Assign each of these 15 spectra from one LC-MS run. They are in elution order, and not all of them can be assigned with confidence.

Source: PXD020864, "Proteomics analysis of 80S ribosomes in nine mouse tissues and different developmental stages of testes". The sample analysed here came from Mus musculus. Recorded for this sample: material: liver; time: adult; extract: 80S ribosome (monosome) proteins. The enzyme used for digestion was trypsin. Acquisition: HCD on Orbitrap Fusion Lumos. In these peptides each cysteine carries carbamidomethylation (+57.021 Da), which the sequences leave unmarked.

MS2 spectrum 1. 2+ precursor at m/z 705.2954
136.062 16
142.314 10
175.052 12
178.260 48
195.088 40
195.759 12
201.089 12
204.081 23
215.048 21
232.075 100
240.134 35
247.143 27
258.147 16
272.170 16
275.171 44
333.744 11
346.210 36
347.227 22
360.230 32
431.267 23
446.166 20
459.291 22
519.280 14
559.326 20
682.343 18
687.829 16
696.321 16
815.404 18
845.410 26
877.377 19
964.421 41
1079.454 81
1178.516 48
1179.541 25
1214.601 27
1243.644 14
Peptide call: ACVDSNEN[+0.9840]GDLSK
Estimated probability: 85%
Alternatives: ACVDSN[+0.9840]ENGDLSK (confidence 15%)
Elemental formula: C54H88N16O26S; Calculated mass: 1408.5776 Da
Peak labels, taking the likeliest candidate:
ion	m/z
y3+	347.23
y5+	519.28
y8+	877.38
y9+	964.42
y10+	1079.45
y11+	1178.52
b2+	232.08
b4+	446.17
a2+	204.08

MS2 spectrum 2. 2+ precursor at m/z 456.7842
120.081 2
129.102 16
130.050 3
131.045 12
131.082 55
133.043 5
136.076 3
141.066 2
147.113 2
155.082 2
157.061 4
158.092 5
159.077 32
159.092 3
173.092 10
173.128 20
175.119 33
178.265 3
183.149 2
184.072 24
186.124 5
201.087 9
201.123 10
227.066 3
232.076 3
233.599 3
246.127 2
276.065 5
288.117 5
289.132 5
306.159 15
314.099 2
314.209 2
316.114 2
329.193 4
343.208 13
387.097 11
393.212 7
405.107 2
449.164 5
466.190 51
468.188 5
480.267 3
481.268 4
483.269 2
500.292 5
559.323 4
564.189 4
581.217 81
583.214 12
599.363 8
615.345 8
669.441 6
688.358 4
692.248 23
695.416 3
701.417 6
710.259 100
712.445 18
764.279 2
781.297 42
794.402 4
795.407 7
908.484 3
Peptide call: TVIVK[+43.0058]GPR
Estimated probability: 40%
Alternatives: other (confidence 60%)
Peak labels:
ion	m/z
y1+	175.12
y3+	329.19
y4+	500.29
y5+	599.36
y6+	712.45
b2+	201.12
b3+	314.21
y1-NH3+	158.09
y4-NH3+	483.27
y6-NH3+	695.42
a2+	173.13

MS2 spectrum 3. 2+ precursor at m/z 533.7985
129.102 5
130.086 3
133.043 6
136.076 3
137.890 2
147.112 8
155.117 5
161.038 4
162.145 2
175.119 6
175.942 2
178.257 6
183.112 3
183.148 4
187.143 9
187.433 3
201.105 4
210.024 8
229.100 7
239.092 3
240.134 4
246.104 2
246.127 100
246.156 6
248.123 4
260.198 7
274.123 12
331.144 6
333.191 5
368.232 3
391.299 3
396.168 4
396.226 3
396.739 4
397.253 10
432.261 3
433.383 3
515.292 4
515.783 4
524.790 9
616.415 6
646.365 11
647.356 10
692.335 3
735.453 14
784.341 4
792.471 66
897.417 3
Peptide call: CIGPIQHLK selected as M+1
Estimated probability: 98%
Elemental formula: C47H80N14O12S; Calculated mass: 1064.5801 Da; Protein: ATP-binding cassette sub-family A member 6 (Abca6, Q8K441)
Peak labels:
ion	m/z
y1+	147.11
y2+	260.20
y3+	397.25
y6+	735.45
y6++	368.23
y7+	792.47
y7++	396.74
b2+	274.12
b3+	331.14
y1-H2O+	129.10
y1-NH3+	130.09
a1+	133.04
a2+	246.13
prec-NH3++	524.79
int. GPIQ	396.23

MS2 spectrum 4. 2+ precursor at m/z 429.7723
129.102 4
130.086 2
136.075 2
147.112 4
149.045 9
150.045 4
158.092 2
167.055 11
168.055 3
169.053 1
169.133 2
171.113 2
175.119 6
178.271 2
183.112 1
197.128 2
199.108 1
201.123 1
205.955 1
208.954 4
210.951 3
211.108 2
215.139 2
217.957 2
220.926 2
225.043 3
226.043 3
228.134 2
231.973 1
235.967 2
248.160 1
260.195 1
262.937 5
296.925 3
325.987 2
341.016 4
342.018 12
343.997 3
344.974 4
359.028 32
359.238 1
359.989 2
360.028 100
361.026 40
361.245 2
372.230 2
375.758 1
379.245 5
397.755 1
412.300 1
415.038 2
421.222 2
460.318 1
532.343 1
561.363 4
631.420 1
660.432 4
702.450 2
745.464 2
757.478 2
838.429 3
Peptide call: LNVK[+43.0058]LTK
Estimated probability: 40%
Alternatives: other (confidence 60%)
Peak labels:
ion	m/z
y1+	147.11
y2+	248.16
y3+	361.25
y4+	532.34
y5+	631.42
y6+	745.46
b2+	228.13
y1-H2O+	129.10
y1-NH3+	130.09
b2-NH3+	211.11

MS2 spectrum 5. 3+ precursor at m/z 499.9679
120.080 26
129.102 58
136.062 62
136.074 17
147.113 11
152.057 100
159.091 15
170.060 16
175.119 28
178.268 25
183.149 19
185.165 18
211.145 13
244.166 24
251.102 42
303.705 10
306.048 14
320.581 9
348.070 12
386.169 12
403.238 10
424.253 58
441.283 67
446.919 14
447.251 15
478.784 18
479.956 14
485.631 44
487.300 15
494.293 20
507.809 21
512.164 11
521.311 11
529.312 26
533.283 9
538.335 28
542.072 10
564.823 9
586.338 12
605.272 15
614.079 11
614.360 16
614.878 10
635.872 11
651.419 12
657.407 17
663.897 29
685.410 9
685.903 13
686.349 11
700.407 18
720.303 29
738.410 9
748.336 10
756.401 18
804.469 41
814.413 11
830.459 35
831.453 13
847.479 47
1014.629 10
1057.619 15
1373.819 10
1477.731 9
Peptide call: KVVNPLFEK[+43.0058]RPK
Estimated probability: 85%
Alternatives: other (confidence 15%)
Elemental formula: C69H116N20O17; Calculated mass: 1496.8827 Da; Protein: Large ribosomal subunit protein eL8 (Rpl7a, P12970)
Peak labels:
ion	m/z
y1+	147.11
y2+	244.17
y5+	700.41
y6+	847.48
y8+	1057.62
y8++	529.31
y9++	586.34
y10++	635.87
b4+	441.28
b5+	538.34
b6+	651.42
y1-H2O+	129.10
y6-NH3+	830.46
b2-NH3+	211.15
b4-NH3+	424.25
b5-NH3+	521.31
prec-NH3+++	494.29
F immonium	120.08

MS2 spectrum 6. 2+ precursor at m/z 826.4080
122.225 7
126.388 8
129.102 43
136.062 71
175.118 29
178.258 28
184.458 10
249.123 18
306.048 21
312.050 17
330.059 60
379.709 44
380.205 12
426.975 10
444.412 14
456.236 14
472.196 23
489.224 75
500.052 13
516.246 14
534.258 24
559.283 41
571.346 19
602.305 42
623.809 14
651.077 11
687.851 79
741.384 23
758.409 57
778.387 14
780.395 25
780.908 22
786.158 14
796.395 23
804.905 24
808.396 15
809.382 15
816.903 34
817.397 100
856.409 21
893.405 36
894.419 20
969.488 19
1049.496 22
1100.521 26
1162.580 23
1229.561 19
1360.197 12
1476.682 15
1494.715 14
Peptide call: FEKEMIDRIPCGR selected as M+1
Estimated probability: 99%
Elemental formula: C70H115N21O21S2; Calculated mass: 1649.8018 Da; Protein: 2,4-dienoyl-CoA reductase [(3E)-enoyl-CoA-producing], mitochondrial (Decr1, Q9CQ62)
Peak labels:
ion	m/z
y1+	175.12
y4+	489.22
y5+	602.31
y6+	758.41
y6++	379.71
y9++	559.28
y10++	623.81
y11++	687.85
b4+	534.26
b6+	778.39
b7+	893.41
b8+	1049.50
b9+	1162.58
b12+	1476.68
y4-NH3+	472.20
y6-NH3+	741.38
y7-NH3+	856.41
y8-NH3+	969.49
y9-NH3+	1100.52
y10-NH3+	1229.56
b4-H2O+	516.25
a2+	249.12
prec-H2O++	816.90
prec-NH3++	817.40

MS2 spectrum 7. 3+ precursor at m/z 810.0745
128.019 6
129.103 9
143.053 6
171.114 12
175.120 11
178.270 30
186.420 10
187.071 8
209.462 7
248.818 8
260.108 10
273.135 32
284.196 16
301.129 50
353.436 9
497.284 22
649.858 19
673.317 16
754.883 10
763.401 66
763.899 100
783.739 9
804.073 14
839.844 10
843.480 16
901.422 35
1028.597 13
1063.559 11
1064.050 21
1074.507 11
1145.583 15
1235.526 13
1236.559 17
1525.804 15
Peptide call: HYCVILDPMGPDGKNQLGQKR selected as M+2
Estimated probability: 90%
Elemental formula: C104H168N32O31S2; Calculated mass: 2425.1995 Da; Protein: Major vault protein (Mvp, Q9EQK5)
Peak labels:
ion	m/z
y1+	175.12
y7+	843.48
y9+	1028.60
y14+	1525.80
y14++	763.40
y19++	1063.56
b2+	301.13
b5+	673.32
b7+	901.42
y14-NH3++	754.88
a2+	273.14
int. LG	171.11
int. CV	260.11
y14++ isotope	763.90

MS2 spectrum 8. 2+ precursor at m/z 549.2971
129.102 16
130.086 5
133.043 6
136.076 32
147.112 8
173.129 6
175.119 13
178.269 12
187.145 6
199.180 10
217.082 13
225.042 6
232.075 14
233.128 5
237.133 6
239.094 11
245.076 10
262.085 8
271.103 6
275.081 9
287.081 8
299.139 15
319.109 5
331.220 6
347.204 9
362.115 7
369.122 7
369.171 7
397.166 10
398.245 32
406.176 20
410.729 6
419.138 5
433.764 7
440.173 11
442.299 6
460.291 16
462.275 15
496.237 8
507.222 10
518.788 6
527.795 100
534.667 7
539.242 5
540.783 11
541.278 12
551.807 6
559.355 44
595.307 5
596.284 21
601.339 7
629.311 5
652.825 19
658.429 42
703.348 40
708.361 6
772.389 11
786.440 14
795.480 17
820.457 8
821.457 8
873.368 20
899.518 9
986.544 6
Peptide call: [+43.0058]-MGAHVVLTAR
Estimated probability: 90%
Elemental formula: C46H80N16O13S; Calculated mass: 1096.5811 Da; Protein: 11-beta-hydroxysteroid dehydrogenase 1 (Hsd11b1, P50172)
Peak labels:
ion	m/z
y1+	175.12
y3+	347.20
y4+	460.29
y5+	559.36
y6+	658.43
y7+	795.48
y7++	398.25
y8++	433.76
y9++	462.28
b2+	232.08
b4+	440.17
b5+	539.24
prec-NH3++	540.78

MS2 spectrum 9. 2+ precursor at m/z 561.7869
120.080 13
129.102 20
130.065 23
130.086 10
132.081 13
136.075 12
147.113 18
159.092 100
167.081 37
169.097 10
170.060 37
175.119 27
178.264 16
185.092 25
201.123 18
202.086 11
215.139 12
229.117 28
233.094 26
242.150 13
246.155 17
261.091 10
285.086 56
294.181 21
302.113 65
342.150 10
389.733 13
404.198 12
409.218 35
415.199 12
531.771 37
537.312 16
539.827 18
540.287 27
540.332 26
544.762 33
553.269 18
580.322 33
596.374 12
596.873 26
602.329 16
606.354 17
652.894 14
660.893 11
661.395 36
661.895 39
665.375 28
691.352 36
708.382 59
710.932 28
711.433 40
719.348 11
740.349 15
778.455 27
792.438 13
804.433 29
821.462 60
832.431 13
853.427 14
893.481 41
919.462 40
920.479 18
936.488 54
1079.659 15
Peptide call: WDIQK[+43.0058]YAR
Estimated probability: 90%
Elemental formula: C51H75N15O14; Calculated mass: 1121.5618 Da
Peak labels:
ion	m/z
y1+	175.12
y2+	246.16
y3+	409.22
y4+	580.32
y5+	708.38
y6+	821.46
y7+	936.49
b2+	302.11
b3+	415.20
y5-NH3+	691.35
y6-NH3+	804.43
y7-NH3+	919.46
prec-NH3++	553.27
Y immonium	136.08
W immonium	159.09

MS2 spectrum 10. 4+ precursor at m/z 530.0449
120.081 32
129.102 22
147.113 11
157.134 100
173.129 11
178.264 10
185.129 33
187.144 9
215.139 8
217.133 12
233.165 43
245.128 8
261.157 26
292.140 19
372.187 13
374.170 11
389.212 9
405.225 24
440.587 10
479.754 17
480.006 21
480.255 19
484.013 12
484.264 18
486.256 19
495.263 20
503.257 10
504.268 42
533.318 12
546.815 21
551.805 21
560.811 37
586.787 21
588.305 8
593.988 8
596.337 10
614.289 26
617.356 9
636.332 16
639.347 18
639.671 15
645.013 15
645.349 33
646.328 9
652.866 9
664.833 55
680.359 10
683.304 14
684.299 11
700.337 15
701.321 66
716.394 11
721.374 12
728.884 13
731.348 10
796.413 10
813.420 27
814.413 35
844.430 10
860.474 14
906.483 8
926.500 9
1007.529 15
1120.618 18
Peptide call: ALPGHLKPFETLLS[-18.0106]QNQGGK
Estimated probability: 40%
Alternatives: other (confidence 60%)
Peak labels:
ion	m/z
y1+	147.11
y3+	261.16
y4+	389.21
y5+	503.26
y7+	700.34
y8+	813.42
y9+	926.50
y18+++	645.01
y18++++	484.01
b2+	185.13
b11++	596.34
b12++	652.87
y1-H2O+	129.10
y4-NH3+	372.19
y6-NH3+	614.29
y7-NH3+	683.30
a2+	157.13
int. PGH	292.14
int. PFE	374.17
int. LPGH	405.23
int. PGHLK	533.32
int. PFETL	588.31
F immonium	120.08
y18++++ isotope	484.26
y18+++ isotope	645.35

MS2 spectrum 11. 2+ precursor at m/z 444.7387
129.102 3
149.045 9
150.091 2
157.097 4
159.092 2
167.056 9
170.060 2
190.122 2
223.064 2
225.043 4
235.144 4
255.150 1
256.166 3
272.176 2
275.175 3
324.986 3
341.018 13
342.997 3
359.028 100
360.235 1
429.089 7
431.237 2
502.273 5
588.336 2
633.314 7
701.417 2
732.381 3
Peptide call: [+43.0058]-LVMAAANR
Estimated probability: 40%
Alternatives: other (confidence 60%)
Peak labels:
ion	m/z
y4+	431.24
y5+	502.27
y6+	633.31
y7+	732.38
b1+	157.10
b2+	256.17
a1+	129.10

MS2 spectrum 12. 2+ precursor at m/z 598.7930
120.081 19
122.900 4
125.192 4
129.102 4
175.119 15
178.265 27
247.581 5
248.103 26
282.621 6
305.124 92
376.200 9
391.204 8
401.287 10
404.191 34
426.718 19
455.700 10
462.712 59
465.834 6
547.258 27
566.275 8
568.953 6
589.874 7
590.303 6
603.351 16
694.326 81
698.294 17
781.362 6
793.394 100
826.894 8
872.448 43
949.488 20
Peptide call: [+43.0058]-GFGVVFSNGNR
Estimated probability: 85%
Alternatives: other (confidence 15%)
Elemental formula: C52H77N17O16; Calculated mass: 1195.5734 Da; Protein: Cytochrome P450 2C29 (Cyp2c29, Q64458)
Peak labels:
ion	m/z
y1+	175.12
y5+	547.26
y6+	694.33
y7+	793.39
y9+	949.49
b2+	248.10
b3+	305.12
b4+	404.19
a4+	376.20
F immonium	120.08

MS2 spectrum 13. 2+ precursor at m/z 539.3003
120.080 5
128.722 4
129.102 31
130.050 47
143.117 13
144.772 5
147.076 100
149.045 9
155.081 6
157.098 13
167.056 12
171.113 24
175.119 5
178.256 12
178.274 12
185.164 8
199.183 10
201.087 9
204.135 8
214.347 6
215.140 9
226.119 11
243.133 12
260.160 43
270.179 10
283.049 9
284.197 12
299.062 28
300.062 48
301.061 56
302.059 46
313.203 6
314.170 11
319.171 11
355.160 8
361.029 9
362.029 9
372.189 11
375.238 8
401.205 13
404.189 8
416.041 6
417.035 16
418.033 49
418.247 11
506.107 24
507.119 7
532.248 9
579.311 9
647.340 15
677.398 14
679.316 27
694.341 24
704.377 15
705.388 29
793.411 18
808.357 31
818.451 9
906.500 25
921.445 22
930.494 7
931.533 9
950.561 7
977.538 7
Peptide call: [+43.0058]-KFVSLAELQ
Estimated probability: 70%
Alternatives: K[+43.0058]FVSLAELQ (confidence 20%); other (confidence 10%)
Protein: Epoxide hydrolase 1 (Ephx1, Q9D379)
Peak labels, taking the likeliest candidate:
ion	m/z
y1+	147.08
y2+	260.16
y8+	906.50
b2+	319.17
b3+	418.25
b7+	818.45
b8+	931.53
y1-NH3+	130.05
y2-NH3+	243.13
b7-NH3++	401.21
int. LAE	314.17
F immonium	120.08

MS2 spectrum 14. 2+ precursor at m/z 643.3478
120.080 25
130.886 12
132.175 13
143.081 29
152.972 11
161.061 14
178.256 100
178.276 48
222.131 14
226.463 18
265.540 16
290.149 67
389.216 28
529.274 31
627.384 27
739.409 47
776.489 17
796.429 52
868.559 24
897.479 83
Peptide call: [+43.0058]-VFVTGPLPAEGR
Estimated probability: 85%
Alternatives: other (confidence 15%)
Elemental formula: C58H92N16O17; Calculated mass: 1284.6826 Da; Protein: Glyoxylate reductase/hydroxypyruvate reductase (Grhpr, Q91Z53)
Peak labels:
ion	m/z
y5+	529.27
y7+	739.41
y8+	796.43
y9+	897.48
b1+	143.08
b2+	290.15
b3+	389.22
F immonium	120.08

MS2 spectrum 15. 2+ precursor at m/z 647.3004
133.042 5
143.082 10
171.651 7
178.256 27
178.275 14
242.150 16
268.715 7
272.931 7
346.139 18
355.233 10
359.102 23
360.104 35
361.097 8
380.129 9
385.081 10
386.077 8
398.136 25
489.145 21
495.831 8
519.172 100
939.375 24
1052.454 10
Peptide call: [+43.0058]-VVLAEDCWMK
Estimated probability: 40%
Alternatives: other (confidence 60%)
Peak labels:
ion	m/z
y7+	939.38
y8+	1052.45
b1+	143.08
b2+	242.15
b3+	355.23
C(cam) immonium	133.04